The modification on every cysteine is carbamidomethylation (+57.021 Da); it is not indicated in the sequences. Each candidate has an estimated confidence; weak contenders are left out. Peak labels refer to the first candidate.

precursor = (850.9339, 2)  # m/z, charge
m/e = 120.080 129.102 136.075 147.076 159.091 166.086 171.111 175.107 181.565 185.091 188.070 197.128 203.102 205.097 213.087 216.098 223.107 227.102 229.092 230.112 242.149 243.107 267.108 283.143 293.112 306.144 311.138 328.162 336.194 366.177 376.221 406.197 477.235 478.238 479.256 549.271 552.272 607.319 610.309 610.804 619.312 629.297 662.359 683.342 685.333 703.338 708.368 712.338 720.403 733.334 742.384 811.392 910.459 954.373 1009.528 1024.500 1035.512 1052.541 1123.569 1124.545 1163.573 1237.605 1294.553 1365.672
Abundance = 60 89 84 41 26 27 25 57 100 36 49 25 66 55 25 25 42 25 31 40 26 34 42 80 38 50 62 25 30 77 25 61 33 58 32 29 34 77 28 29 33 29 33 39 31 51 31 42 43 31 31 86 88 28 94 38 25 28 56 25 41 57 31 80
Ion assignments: 166.086 [y1 +F]; 223.107 [y2 +G]; 336.194 [y3 +I]; 203.102 [b2 +TT]; 811.392 [b8]; 406.197 [b8²⁺]; 910.459 [b9 +V]; 1009.528 [b10 +V]; 1123.569 [b11 +N]; 1237.605 [b12 +N]; 619.312 [b12²⁺]; 1365.672 [b13 +Q]; 683.342 [b13²⁺]; 205.097 [y2-H2O]; 185.091 [b2-H2O]; 610.309 [b12-H2O²⁺]; 610.804 [b12-NH3²⁺]; 175.107 [a2]; 328.162 [int VNN]; 120.080 [immonium F]
Best match: TTN[+0.9840]GTVHVVVNNQIGF (0.90)
Chemical formula: C74H117N21O25
Theoretical neutral mass: 1699.8529 Da
Cleavages seen: 9 of 15
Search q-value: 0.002
Source protein: 2-oxoglutarate dehydrogenase-like, mitochondrial (OGDHL, Q9ULD0)
Species: Homo sapiens
Precursor neutral mass: 1699.853 Da
Order taken from the database: N3-V8

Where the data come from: Sample: Homo sapiens. Protease for the digest: chymotrypsin. Fragmentation by HCD; spectra measured on Orbitrap Eclipse.